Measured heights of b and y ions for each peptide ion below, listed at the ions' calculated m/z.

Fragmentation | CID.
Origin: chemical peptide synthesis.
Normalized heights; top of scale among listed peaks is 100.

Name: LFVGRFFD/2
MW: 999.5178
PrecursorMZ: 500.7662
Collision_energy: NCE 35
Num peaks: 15
261.16 43 b2
281.11 3 y2
360.23 8 b3
370.69 35 y6(2+)
417.25 2 b4
428.18 7 y3
434.25 15 b7(2+)
444.22 7 y7(2+)
573.35 3 b5
584.28 2 y4
641.30 34 y5
720.42 4 b6
740.37 100 y6
867.49 5 b7
887.44 5 y7

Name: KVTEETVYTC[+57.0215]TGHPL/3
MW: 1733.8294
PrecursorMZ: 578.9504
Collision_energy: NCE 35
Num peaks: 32
183.61 1 y3(2+)
228.17 4 b2
229.15 23 y2
294.16 1 b5(2+)
329.22 6 b3
342.66 12 y6(2+)
344.68 7 b6(2+)
366.21 14 y3
393.18 40 y7(2+)
394.21 15 b7(2+)
423.24 29 y4
458.26 35 b4
474.72 83 y8(2+)
475.75 48 b8(2+)
524.28 37 y5
526.27 45 b9(2+)
587.30 5 b5
606.28 21 b10(2+)
639.30 2 y11(2+)
656.81 35 b11(2+)
684.31 45 y6
685.32 54 b12(2+)
688.35 30 b6
703.82 4 y12(2+)
754.34 39 y13(2+)
785.36 43 y7
787.42 100 b7
802.37 32 b14(2+)
803.87 27 y14(2+)
948.42 27 y8
950.48 29 b8
1051.53 5 b9

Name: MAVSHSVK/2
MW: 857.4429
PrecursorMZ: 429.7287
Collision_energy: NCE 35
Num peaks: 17
147.11 4 y1
203.08 43 b2
246.18 3 y2
279.16 1 y5(2+)
302.15 23 b3
328.69 17 y6(2+)
333.21 9 y3
356.68 1 b7(2+)
364.21 29 y7(2+)
389.19 3 b4
470.27 13 y4
526.24 6 b5
557.30 100 y5
613.28 4 b6
656.37 80 y6
712.34 15 b7
727.41 45 y7

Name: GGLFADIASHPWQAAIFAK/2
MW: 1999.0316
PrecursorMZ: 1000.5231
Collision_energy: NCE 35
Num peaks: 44
365.22 11 y3
375.20 2 b4
446.24 2 b5
478.30 8 y4
516.29 2 y9(2+)
533.77 3 b11(2+)
549.34 5 y5
561.27 3 b6
584.82 3 y10(2+)
620.38 7 y6
663.85 3 y12(2+)
674.35 11 b7
690.84 2 b13(2+)
720.39 13 y13(2+)
726.36 13 b14(2+)
745.39 8 b8
748.44 10 y7
761.88 20 b15(2+)
777.91 7 y14(2+)
813.43 8 y15(2+)
818.42 5 b16(2+)
832.42 5 b9
886.96 20 y16(2+)
891.95 8 b17(2+)
927.47 7 b18(2+)
934.51 20 y8
943.50 34 y17(2+)
969.48 56 b10
972.01 5 y18(2+)
1031.57 100 y9
1066.53 2 b11
1168.63 31 y10
1252.61 7 b12
1255.66 43 y11
1326.70 44 y12
1380.67 23 b13
1439.78 10 y13
1451.71 8 b14
1522.74 13 b15
1554.81 8 y14
1625.84 5 y15
1635.83 23 b16
1782.90 8 b17
1853.93 5 b18

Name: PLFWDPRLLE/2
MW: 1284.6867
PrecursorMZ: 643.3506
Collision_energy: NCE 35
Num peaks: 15
211.14 8 b2
358.21 11 b3
513.28 2 b8(2+)
530.33 1 y4
538.28 3 y8(2+)
544.29 6 b4
569.82 14 b9(2+)
627.38 100 y5
659.32 44 b5
742.41 11 y6
928.49 22 y7
1025.56 1 b8
1075.56 37 y8
1138.64 1 b9
1188.64 3 y9

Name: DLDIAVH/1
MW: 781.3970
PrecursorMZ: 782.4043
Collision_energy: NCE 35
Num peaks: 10
229.12 3 b2
255.15 16 y2
326.18 19 y3
344.15 16 b3
439.27 23 y4
457.23 13 b4
528.27 100 b5
554.29 8 y5
627.33 91 b6
667.38 17 y6

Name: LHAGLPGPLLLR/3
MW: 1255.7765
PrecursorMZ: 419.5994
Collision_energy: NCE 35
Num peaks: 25
175.12 18 y1
201.15 1 y3(2+)
246.65 2 b5(2+)
251.15 3 b2
288.20 19 y2
295.18 11 b6(2+)
306.22 95 y5(2+)
322.19 1 b3
323.69 25 b7(2+)
372.21 30 b8(2+)
379.21 2 b4
383.25 100 y7(2+)
401.29 47 y3
428.76 14 b9(2+)
485.30 27 b10(2+)
492.29 45 b5
503.82 3 y10(2+)
514.37 19 y4
541.84 5 b11(2+)
572.35 2 y11(2+)
611.42 22 y5
646.37 55 b7
668.45 12 y6
765.50 2 y7
856.50 3 b9

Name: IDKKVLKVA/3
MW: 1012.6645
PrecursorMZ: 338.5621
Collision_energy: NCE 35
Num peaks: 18
189.12 3 y2
229.12 17 b2
243.16 5 b4(2+)
265.19 10 y5(2+)
292.69 12 b5(2+)
317.22 11 y3
329.24 7 y6(2+)
349.23 7 b6(2+)
357.21 3 b3
393.28 62 y7(2+)
413.28 8 b7(2+)
430.30 13 y4
450.80 100 y8(2+)
462.82 15 b8(2+)
485.31 4 b4
529.37 5 y5
584.38 1 b5
657.47 5 y6

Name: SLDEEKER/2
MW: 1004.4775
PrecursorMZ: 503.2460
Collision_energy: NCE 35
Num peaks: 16
175.12 9 y1
201.12 18 b2
281.15 2 y4(2+)
304.16 12 y2
316.15 12 b3
345.67 5 y5(2+)
403.19 99 y6(2+)
432.26 28 y3
445.19 5 b4
459.73 22 y7(2+)
561.30 30 y4
574.24 5 b5
690.34 33 y5
702.33 2 b6
805.37 100 y6
831.37 11 b7